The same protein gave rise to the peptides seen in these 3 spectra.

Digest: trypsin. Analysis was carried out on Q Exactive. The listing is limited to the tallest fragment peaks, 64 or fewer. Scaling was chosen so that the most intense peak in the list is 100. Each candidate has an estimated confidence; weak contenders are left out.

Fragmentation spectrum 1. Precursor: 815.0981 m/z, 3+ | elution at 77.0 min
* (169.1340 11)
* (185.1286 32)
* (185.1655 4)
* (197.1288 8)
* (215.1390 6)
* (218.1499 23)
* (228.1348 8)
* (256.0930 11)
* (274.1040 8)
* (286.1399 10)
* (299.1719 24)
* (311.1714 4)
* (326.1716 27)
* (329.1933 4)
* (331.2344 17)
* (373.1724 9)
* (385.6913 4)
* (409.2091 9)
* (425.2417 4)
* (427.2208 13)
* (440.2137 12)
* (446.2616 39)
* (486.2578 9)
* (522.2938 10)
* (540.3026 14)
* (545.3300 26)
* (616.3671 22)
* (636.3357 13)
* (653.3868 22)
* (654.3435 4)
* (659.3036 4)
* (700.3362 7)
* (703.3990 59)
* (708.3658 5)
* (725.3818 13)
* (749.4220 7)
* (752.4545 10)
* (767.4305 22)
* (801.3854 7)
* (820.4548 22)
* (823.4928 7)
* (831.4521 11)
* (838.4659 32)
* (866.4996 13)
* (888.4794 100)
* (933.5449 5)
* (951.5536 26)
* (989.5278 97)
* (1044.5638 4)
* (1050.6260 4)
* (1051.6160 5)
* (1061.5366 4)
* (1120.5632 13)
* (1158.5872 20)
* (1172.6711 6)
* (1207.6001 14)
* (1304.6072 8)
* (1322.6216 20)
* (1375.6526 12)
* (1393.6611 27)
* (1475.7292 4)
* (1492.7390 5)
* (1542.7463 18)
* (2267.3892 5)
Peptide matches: {"AINPVETLLVADSMTGQSAVDIAK": "very high"}
What each peak is:
218.1499 → y2
331.2344 → y3
446.2616 → y4
545.3300 → y5
616.3671 → y6
703.3990 → y7
831.4521 → y8
888.4794 → y9
989.5278 → y10
1120.5632 → y11
1207.6001 → y12
1322.6216 → y13
1393.6611 → y14
1492.7390 → y15
185.1286 → b2
299.1719 → b3
725.3818 → b7
838.4659 → b8
951.5536 → b9
1050.6260 → b10
486.2578 → y10-H2O^2+
1304.6072 → y13-H2O
1375.6526 → y14-H2O
820.4548 → b8-H2O
933.5449 → b9-H2O
169.1340 → PV-CO internal
197.1288 → PV internal
215.1390 → TL internal
228.1348 → IN internal
256.0930 → ADS-H2O internal
274.1040 → ADS internal
286.1399 → VAD internal
311.1714 → NPV internal
326.1716 → PVE internal
373.1724 → VADS internal
427.2208 → PVET internal
440.2137 → NPVE internal
540.3026 → PVETL internal
653.3868 → PVETLL internal

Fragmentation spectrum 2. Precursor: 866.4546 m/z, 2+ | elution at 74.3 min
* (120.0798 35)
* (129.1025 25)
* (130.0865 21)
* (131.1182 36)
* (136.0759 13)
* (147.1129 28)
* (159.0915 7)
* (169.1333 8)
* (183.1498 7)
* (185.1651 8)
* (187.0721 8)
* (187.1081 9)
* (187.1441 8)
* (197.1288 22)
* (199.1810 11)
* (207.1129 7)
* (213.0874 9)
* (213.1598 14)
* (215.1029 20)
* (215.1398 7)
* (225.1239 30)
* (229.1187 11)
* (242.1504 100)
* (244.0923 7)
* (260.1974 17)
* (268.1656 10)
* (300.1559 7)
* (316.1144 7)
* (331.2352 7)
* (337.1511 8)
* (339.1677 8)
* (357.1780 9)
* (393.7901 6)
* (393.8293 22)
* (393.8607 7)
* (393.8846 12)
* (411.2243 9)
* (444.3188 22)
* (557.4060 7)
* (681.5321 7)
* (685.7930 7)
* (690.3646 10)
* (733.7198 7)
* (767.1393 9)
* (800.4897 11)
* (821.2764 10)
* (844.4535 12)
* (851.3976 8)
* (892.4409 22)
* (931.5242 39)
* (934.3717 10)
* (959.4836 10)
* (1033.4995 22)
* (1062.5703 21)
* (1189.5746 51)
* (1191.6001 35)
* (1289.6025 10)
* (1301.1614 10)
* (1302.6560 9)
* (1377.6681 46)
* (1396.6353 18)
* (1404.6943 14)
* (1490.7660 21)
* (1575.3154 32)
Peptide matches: {"LQIDAEMMNEIIAIK": "very high"}
What each peak is:
147.1129 → y1
260.1974 → y2
331.2352 → y3
444.3188 → y4
557.4060 → y5
800.4897 → y7
931.5242 → y8
1062.5703 → y9
1377.6681 → y12
1490.7660 → y13
242.1504 → b2
129.1025 → y1-H2O
130.0865 → y1-NH3
225.1239 → b2-NH3
300.1559 → IDA internal
316.1144 → DAE internal
357.1780 → QID internal

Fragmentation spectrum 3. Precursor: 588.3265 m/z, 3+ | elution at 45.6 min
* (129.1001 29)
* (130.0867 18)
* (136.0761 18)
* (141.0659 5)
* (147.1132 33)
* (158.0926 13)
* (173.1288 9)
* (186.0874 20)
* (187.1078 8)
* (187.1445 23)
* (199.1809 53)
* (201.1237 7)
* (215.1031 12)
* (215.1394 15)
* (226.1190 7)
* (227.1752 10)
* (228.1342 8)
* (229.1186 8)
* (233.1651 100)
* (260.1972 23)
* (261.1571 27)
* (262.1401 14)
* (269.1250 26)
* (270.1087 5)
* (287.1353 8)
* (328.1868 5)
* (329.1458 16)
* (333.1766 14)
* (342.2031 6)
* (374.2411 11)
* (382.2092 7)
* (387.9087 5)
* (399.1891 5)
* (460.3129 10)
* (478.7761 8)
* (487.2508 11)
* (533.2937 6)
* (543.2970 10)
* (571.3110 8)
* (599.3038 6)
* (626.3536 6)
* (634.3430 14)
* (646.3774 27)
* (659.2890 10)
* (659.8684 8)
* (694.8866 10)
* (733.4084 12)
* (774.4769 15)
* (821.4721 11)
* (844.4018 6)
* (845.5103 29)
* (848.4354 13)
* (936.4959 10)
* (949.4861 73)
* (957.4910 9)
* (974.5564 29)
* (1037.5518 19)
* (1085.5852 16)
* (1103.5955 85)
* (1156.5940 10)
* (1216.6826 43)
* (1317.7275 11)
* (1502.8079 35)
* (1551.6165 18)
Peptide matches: {"FINATIEEAKGETVLK": "very high"}
What each peak is:
147.1132 → y1
260.1972 → y2
460.3129 → y4
646.3774 → y6
774.4769 → y7
845.5103 → y8
974.5564 → y9
1103.5955 → y10
1216.6826 → y11
1317.7275 → y12
694.8866 → y13^2+
1502.8079 → y14
261.1571 → b2
130.0867 → y1-NH3
478.7761 → y9-H2O^2+
1085.5852 → y10-H2O
543.2970 → y10-H2O^2+
1156.5940 → b11-H2O
233.1651 → a2
158.0926 → NA-CO internal
173.1288 → TV-CO internal
186.0874 → NA internal
187.1445 → TI-CO internal
201.1237 → TV internal
215.1394 → TI internal
228.1342 → IN internal
269.1250 → NAT-H2O internal
287.1353 → NAT internal

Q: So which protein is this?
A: Signal recognition particle protein (ffh, A0A0B7GUU0, Treponema phagedenis).

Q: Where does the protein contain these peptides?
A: FINATIEEAKGETVLK (51-66), LQIDAEMMNEIIAIK (194-208), AINPVETLLVADSMTGQSAVDIAK (210-233).

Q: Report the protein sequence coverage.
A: 12% of the protein: 55 of 446 residues.